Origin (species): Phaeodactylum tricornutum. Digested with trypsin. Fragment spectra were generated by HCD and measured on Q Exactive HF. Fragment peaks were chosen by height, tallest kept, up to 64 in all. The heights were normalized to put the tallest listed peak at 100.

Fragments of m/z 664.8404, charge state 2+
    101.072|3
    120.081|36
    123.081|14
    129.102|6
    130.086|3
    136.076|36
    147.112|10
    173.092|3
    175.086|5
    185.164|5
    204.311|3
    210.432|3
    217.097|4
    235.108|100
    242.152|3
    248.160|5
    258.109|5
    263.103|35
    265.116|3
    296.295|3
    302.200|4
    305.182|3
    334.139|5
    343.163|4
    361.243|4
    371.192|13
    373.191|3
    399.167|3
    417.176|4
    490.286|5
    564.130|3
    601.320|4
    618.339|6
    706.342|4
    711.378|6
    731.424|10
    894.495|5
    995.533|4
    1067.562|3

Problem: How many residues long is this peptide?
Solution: A total of 11 residues.

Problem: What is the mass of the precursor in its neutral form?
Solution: (m/z − 1.00728) × 2 = 1327.666 Da.

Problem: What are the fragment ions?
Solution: 147.112: y1 +K, 248.160: y2 +T, 361.243: y3 +L, 490.286: y4 +E, 618.339: y5 +Q, 731.424: y6 +I, 894.495: y7 +Y, 995.533: y8 +T, 263.103: b2 +DF, 334.139: b3 +A, 129.102: y1-H2O, 130.086: y1-NH3, 601.320: y5-NH3, 417.176: b4-H2O, 235.108: a2, 173.092: int. AT, 258.109: int. QE, 265.116: int. TY, 371.192: int. IQE, 101.072: imm Q, 120.081: imm F, 136.076: imm Y

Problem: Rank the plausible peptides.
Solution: DFATYIQELTK (confident)

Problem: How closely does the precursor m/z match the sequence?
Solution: We calculate m/z 664.8403, so the error is +0.2 ppm.

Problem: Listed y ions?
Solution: y1, y2, y3, y4, y5, y6, y7 and y8.

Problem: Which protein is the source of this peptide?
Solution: UDP-glucuronate decarboxylase (PHATRDRAFT_41531, B7GEG7), residues 434 to 444.